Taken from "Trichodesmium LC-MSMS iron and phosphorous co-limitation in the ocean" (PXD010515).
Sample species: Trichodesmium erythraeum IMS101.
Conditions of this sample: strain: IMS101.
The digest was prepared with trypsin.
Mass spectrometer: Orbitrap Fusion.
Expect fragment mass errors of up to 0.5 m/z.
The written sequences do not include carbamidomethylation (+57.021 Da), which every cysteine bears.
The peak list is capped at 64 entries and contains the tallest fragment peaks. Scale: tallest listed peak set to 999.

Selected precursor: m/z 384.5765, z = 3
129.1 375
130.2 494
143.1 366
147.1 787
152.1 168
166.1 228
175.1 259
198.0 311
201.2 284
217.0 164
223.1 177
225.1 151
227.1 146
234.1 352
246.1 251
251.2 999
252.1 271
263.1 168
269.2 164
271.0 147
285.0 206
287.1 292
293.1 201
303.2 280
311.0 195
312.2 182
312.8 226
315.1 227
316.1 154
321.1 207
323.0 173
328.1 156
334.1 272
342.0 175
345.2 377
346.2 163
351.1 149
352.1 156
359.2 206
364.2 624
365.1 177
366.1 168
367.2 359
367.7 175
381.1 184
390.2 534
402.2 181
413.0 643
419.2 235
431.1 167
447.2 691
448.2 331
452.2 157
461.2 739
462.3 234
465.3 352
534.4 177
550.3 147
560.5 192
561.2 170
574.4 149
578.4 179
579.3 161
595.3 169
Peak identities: 147.1 y1 +K | 246.1 y2 +V | 303.2 y3 +G | 390.2 y4 +S | 461.2 y5 +A | 574.4 y6 +L | 251.2 b2 +LH | 364.2 b3 +L | 465.3 b4 +T | 578.4 b5 +L | 447.2 b4-H2O | 223.1 a2 | 365.1 b3 iso1 | 462.3 y5 iso1
Sequences that fit: {"LHLTLLASGVK": "99%"}
Modifications: none | Elemental formula: C53H94N14O14 | Calculated monoisotopic mass: 1150.7074 Da | Intensity explained: 35% | Bonds covered: 9 of 10 | Source protein: von Willebrand factor, type A (Tery_3147, Q10ZP7) | Location: 237-247 | Precursor neutral mass: 1150.708 Da